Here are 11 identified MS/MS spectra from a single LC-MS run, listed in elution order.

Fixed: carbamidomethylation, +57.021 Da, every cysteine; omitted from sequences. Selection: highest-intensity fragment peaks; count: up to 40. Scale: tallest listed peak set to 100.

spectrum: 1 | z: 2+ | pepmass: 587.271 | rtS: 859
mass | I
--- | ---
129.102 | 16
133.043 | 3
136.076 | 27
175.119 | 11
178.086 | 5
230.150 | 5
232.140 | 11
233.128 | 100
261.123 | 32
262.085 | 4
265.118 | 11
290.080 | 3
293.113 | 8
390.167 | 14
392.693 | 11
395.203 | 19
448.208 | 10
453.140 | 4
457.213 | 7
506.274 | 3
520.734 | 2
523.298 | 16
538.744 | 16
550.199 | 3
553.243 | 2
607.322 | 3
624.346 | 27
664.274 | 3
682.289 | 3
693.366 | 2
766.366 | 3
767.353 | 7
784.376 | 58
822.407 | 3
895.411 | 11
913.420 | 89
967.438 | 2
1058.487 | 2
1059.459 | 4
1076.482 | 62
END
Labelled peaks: 175.119 is y1 +R, 232.140 is y2 +G, 395.203 is y3 +Y, 523.298 is y4 +K, 624.346 is y5 +T, 784.376 is y6 +C, 392.693 is y6++, 913.420 is y7 +E, 457.213 is y7++, 1076.482 is y8 +Y, 538.744 is y8++, 261.123 is b2 +PY, 390.167 is b3 +E, 550.199 is b4 +C, 506.274 is y4-NH3, 607.322 is y5-NH3, 766.366 is y6-H2O, 767.353 is y6-NH3, 895.411 is y7-H2O, 448.208 is y7-H2O++, 1059.459 is y8-NH3, 233.128 is a2, 230.150 is int TK, 262.085 is int CT, 265.118 is int YE-CO, 290.080 is int EC, 293.113 is int YE, 453.140 is int YEC, 553.243 is int CTKY, 133.043 is Imm-C(cam), 136.076 is Imm-Y
Peptide call: PYECTKYGR [99%]
Matched intensity: 94%

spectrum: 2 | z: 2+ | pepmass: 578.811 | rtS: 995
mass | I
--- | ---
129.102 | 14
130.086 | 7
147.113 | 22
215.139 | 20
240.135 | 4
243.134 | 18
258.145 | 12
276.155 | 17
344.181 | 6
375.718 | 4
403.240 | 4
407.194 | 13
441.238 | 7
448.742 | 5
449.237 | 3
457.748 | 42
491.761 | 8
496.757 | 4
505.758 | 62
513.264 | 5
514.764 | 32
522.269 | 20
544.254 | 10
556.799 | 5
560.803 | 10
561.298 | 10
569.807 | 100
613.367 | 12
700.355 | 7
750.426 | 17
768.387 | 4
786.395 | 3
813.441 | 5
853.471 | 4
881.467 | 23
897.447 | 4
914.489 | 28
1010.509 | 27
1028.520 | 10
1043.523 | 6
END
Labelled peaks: 147.113 is y1 +K, 276.155 is y2 +E, 407.194 is y3 +M, 544.254 is y4 +H, 700.355 is y5 +R, 813.441 is y6 +L, 914.489 is y7 +T, 457.748 is y7++, 1043.523 is y8 +E, 522.269 is y8++, 243.134 is b2 +LE, 344.181 is b3 +T, 613.367 is b5 +LR, 750.426 is b6 +H, 375.718 is b6++, 881.467 is b7 +M, 441.238 is b7++, 1010.509 is b8 +E, 505.758 is b8++, 129.102 is y1-H2O, 130.086 is y1-NH3, 258.145 is y2-H2O, 448.742 is y7-H2O++, 449.237 is y7-NH3++, 513.264 is y8-H2O++, 496.757 is b8-H2O++, 215.139 is a2, 853.471 is a7, 569.807 is p-H2O++
Peptide call: LETLRHMEK [99%]
Matched intensity: 85%

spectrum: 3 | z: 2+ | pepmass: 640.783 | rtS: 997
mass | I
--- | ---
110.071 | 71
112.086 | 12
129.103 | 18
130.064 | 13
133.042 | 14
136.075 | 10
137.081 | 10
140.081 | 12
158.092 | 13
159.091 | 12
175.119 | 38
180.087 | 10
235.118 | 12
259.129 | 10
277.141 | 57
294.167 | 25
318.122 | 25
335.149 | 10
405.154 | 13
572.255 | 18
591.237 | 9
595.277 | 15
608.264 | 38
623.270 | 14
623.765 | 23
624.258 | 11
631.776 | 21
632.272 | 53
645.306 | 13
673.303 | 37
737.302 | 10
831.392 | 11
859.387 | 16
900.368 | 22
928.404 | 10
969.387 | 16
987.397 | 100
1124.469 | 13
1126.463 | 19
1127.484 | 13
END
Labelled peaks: 175.119 is y1 +R, 335.149 is y2 +C, 608.264 is y4 +WS, 737.302 is y5 +E, 900.368 is y6 +Y, 987.397 is y7 +S, 572.255 is y8++ +R, 294.167 is b2 +HR, 673.303 is b5 +SYE, 859.387 is b6 +W, 158.092 is y1-NH3, 318.122 is y2-NH3, 405.154 is y3-NH3, 591.237 is y4-NH3, 969.387 is y7-H2O, 1126.463 is y8-NH3, 277.141 is b2-NH3, 928.404 is b7-H2O, 645.306 is a5, 831.392 is a6, 631.776 is p-H2O++, 632.272 is p-NH3++, 110.071 is Imm-H, 112.086 is Imm-R-NH3, 133.042 is Imm-C(cam), 136.075 is Imm-Y, 159.091 is Imm-W
Peptide call: HRSYEWSCR [99%]
Matched intensity: 80%

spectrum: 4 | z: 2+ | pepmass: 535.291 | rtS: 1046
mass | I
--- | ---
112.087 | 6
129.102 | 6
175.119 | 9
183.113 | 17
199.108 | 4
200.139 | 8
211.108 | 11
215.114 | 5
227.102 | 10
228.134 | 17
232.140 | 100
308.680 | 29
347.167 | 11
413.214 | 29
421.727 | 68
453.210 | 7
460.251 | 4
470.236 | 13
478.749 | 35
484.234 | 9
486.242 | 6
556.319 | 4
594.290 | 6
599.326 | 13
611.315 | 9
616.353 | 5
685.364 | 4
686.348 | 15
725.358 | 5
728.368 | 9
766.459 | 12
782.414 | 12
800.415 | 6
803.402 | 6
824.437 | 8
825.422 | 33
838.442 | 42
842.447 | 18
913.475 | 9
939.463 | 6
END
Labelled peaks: 175.119 is y1 +R, 232.140 is y2 +G, 347.167 is y3 +D, 616.353 is y5 +LR, 308.680 is y5++, 842.447 is y7 +PE, 421.727 is y7++, 478.749 is y8++ +N, 228.134 is b2 +IN, 838.442 is b7, 215.114 is y2-NH3, 486.242 is y4-NH3, 599.326 is y5-NH3, 728.368 is y6-NH3, 824.437 is y7-H2O, 825.422 is y7-NH3, 413.214 is y7-NH3++, 939.463 is y8-NH3, 470.236 is y8-NH3++, 211.108 is b2-NH3, 200.139 is a2, 199.108 is int PE-CO, 227.102 is int PE, 611.315 is int PELRD, 112.087 is Imm-R-NH3
Peptide call: INPELRDGR [99%]
Matched intensity: 80%

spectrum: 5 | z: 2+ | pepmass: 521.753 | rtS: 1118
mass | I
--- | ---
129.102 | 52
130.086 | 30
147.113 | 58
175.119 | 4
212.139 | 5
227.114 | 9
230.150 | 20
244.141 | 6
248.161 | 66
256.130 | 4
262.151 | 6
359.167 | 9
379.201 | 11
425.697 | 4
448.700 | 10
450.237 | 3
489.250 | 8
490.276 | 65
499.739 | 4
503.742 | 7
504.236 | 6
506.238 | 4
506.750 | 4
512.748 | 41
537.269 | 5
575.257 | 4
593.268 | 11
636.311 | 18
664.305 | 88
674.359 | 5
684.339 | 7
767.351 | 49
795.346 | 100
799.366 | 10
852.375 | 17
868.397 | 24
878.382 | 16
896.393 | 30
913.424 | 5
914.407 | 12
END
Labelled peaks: 147.113 is y1 +K, 248.161 is y2 +T, 379.201 is y3 +M, 450.237 is y4 +A, 537.269 is y5 +S, 684.339 is y6 +F, 799.366 is y7 +D, 244.141 is b2 +SR, 359.167 is b3 +D, 506.238 is b4 +F, 593.268 is b5 +S, 664.305 is b6 +A, 795.346 is b7 +M, 896.393 is b8 +T, 448.700 is b8++, 129.102 is y1-H2O, 130.086 is y1-NH3, 230.150 is y2-H2O, 227.114 is b2-NH3, 575.257 is b5-H2O, 878.382 is b8-H2O, 636.311 is a6, 767.351 is a7, 868.397 is a8, 512.748 is p-H2O++
Peptide call: SRDFSAMTK [99%]
Matched intensity: 82%

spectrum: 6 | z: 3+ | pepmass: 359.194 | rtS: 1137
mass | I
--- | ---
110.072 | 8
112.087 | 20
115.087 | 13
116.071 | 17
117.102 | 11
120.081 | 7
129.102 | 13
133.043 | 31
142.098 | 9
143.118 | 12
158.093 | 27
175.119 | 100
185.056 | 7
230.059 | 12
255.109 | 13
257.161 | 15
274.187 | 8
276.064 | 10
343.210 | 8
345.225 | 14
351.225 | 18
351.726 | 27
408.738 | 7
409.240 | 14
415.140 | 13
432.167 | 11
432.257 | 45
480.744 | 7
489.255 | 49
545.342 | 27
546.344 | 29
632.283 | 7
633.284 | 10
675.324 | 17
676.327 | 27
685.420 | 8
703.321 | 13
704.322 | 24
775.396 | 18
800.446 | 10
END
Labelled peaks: 175.119 is y1 +R, 274.187 is y2 +V, 345.225 is y3 +A, 432.257 is y4 +S, 545.342 is y5 +L, 351.225 is y6++ +R, 408.738 is y7++ +D, 158.093 is y1-NH3, 257.161 is y2-NH3, 432.167 is int CDR, 112.087 is Imm-R-NH3, 133.043 is Imm-C(cam)
Peptide call: VCDRLSAVR [99%]
Matched intensity: 44%

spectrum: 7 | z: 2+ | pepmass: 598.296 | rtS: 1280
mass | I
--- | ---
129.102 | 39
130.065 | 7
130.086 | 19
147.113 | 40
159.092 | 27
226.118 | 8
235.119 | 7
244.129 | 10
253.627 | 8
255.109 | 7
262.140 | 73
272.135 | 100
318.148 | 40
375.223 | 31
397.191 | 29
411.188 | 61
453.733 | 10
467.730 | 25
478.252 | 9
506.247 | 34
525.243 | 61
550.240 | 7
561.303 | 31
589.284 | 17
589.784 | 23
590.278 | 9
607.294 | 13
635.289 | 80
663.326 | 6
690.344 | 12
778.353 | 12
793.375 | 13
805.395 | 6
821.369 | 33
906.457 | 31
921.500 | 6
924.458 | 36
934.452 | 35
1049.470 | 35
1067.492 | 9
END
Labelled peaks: 147.113 is y1 +K, 262.140 is y2 +D, 375.223 is y3 +L, 561.303 is y4 +W, 690.344 is y5 +E, 924.458 is y7 +PH, 272.135 is b2 +RD, 506.247 is b4 +PH, 253.627 is b4++, 635.289 is b5 +E, 318.148 is b5++, 821.369 is b6 +W, 411.188 is b6++, 934.452 is b7 +L, 467.730 is b7++, 1049.470 is b8 +D, 525.243 is b8++, 129.102 is y1-H2O, 130.086 is y1-NH3, 244.129 is y2-H2O, 255.109 is b2-NH3, 478.252 is a4, 607.294 is a5, 793.375 is a6, 906.457 is a7, 589.784 is p-NH3++, 235.119 is int PH, 550.240 is int PHEW, 663.326 is int PHEWL, 778.353 is int PHEWLD, 159.092 is Imm-W
Peptide call: RDPHEWLDK [99%]
Matched intensity: 90%

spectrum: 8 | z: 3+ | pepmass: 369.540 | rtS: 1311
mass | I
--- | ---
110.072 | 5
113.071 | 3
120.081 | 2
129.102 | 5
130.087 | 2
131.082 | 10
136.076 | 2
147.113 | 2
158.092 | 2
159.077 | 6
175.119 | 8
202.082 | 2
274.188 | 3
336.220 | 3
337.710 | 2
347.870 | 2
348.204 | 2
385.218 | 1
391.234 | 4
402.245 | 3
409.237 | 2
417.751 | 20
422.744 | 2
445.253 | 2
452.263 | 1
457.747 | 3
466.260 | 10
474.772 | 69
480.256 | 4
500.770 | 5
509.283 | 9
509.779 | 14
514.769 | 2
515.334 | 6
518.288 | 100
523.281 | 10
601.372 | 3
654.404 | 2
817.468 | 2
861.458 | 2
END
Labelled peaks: 175.119 is y1 +R, 274.188 is y2 +V, 402.245 is y3 +Q, 515.334 is y4 +L, 336.220 is y5++ +R, 417.751 is y6++ +Y, 474.772 is y7++ +N, 518.288 is y8++ +S, 159.077 is b2 +AS, 158.092 is y1-NH3, 385.218 is y3-NH3, 654.404 is y5-NH3, 817.468 is y6-NH3, 409.237 is y6-NH3++, 466.260 is y7-NH3++, 509.283 is y8-H2O++, 509.779 is y8-NH3++, 457.747 is b8-H2O++, 131.082 is a2, 202.082 is int SN, 136.076 is Imm-Y
Peptide call: ASNYRLQVR [99%]
Matched intensity: 83%

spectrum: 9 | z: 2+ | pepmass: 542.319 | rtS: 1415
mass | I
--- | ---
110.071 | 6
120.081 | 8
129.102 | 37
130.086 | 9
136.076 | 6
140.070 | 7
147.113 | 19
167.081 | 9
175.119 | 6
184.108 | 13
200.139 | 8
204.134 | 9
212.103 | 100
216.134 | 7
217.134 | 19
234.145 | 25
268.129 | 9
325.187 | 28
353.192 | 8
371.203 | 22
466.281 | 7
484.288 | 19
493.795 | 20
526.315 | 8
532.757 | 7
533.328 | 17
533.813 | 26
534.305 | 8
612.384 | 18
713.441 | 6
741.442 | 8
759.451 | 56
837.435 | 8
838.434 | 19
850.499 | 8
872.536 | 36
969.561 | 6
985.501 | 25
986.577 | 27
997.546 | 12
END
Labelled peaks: 147.113 is y1 +K, 234.145 is y2 +S, 371.203 is y3 +H, 484.288 is y4 +L, 612.384 is y5 +K, 759.451 is y6 +F, 872.536 is y7 +I, 986.577 is y8 +N, 493.795 is y8++, 212.103 is b2 +PN, 325.187 is b3 +I, 713.441 is b6 +FKL, 850.499 is b7 +H, 129.102 is y1-H2O, 130.086 is y1-NH3, 216.134 is y2-H2O, 353.192 is y3-H2O, 466.281 is y4-H2O, 741.442 is y6-H2O, 184.108 is a2, 526.315 is int FKLH, 110.071 is Imm-H, 120.081 is Imm-F
Peptide call: PNIFKLHSK [99%]
Matched intensity: 71%

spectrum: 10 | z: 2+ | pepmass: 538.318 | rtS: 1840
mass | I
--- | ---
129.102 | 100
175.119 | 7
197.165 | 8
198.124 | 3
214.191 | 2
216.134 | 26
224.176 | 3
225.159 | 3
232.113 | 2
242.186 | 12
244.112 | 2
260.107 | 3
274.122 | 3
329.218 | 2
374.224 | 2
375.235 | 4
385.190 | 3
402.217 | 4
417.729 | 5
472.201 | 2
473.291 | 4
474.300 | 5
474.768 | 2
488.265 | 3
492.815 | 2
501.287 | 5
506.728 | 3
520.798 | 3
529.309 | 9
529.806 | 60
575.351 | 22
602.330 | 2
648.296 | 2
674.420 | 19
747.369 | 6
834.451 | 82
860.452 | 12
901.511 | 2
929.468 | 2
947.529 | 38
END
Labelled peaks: 175.119 is y1 +R, 375.235 is y3 +SL, 474.300 is y4 +V, 575.351 is y5 +T, 674.420 is y6 +V, 834.451 is y7 +C, 417.729 is y7++, 947.529 is y8 +I, 242.186 is b2 +KI, 402.217 is b3 +C, 501.287 is b4 +V, 602.330 is b5 +T, 901.511 is b8 +VSL, 224.176 is b2-H2O, 225.159 is b2-NH3, 385.190 is b3-NH3, 214.191 is a2, 374.224 is a3, 473.291 is a4, 529.309 is p-H2O++, 529.806 is p-NH3++, 232.113 is int CV-CO, 260.107 is int CV, 274.122 is int IC
Peptide call: KICVTVSLR [99%]
Matched intensity: 63%

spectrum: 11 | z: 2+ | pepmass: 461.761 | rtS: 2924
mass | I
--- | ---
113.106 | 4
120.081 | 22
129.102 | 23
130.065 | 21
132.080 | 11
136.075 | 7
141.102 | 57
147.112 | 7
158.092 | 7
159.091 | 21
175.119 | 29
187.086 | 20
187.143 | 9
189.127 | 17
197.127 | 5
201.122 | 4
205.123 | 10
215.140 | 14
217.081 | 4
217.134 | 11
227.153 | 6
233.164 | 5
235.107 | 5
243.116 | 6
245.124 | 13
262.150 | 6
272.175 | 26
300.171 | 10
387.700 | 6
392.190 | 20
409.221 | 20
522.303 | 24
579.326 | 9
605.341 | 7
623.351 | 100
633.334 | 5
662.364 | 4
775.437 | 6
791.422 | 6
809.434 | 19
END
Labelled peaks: 175.119 is y1 +R, 262.150 is y2 +S, 409.221 is y3 +F, 522.303 is y4 +L, 623.351 is y5 +T, 809.434 is y6 +W, 300.171 is b2 +LW, 158.092 is y1-NH3, 245.124 is y2-NH3, 392.190 is y3-NH3, 605.341 is y5-H2O, 791.422 is y6-H2O, 272.175 is a2, 187.143 is int TL-CO, 197.127 is int TL-H2O, 215.140 is int TL, 235.107 is int FS, 120.081 is Imm-F, 159.091 is Imm-W
Peptide call: LWTLFSR [99%]
Matched intensity: 60%

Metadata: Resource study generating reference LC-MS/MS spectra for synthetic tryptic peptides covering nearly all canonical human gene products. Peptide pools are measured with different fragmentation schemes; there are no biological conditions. Sample details: run type: standard. MS2 fragmentation method: HCD. Sample: chemically synthesised peptides.